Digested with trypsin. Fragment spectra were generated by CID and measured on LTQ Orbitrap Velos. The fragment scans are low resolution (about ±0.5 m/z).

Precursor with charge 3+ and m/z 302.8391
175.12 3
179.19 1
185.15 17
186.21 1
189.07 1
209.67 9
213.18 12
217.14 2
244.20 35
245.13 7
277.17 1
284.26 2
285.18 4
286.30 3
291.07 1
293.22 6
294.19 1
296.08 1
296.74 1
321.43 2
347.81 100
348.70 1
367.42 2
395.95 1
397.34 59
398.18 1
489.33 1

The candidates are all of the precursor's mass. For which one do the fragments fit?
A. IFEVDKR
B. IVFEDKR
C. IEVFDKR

Selected: B, IVFEDKR.

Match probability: 99%
Labelled peaks: 175.12 is y1, 185.15 is a2, 209.67 is y3++, 213.18 is b2, 285.18 is y2-H2O, 347.81 is y5++, 397.34 is y6++